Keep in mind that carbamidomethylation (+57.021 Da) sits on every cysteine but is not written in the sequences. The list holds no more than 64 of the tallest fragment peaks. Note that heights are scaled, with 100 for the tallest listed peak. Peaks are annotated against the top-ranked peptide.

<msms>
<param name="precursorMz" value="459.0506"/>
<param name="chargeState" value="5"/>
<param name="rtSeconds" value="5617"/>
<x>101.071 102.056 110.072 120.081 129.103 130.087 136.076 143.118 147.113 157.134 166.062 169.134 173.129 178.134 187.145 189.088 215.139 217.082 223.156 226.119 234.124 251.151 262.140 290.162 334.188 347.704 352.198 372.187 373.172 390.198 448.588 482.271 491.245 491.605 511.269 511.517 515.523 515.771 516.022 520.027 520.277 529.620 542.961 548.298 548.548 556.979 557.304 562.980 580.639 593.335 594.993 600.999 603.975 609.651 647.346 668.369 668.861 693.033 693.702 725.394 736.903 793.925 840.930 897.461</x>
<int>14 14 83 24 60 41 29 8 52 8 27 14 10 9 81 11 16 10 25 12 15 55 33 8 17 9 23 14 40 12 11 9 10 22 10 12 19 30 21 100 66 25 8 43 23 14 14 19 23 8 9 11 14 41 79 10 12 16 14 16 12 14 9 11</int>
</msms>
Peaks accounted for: 101.07 (imm. Q), 102.06 (imm. E), 110.07 (imm. H), 129.10 (y1-H2O), 130.09 (y1-NH3), 147.11 (y1), 187.15 (a2), 215.14 (b2), 262.14 (y2), 334.19 (b3-H2O), 352.20 (b3), 372.19 (y3-H2O), 373.17 (y3-NH3), 390.20 (y3), 491.25 (y4), 562.98 (b15^3), 580.64 (y15^3), 601.00 (b16^3), 609.65 (y16^3), 647.35 (y17^3), 693.03 (y18^3)
Assignment: TIHLSSIRPPRLEGENTQDK (good)
Monoisotopic mass: 2290.2030 Da
Explained intensity: 46%
Source protein: Staphylococcal nuclease domain-containing protein 1 (SND1, Q7KZF4)
Position in protein: 367-386
Organism: Homo sapiens
Stretches of unproven order: T1-I2, S6-E15

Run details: Sample from Homo sapiens. Sample conditions: method: Q Exactive, LC-MS/MS. Protease: trypsin. How were the ions fragmented? By HCD.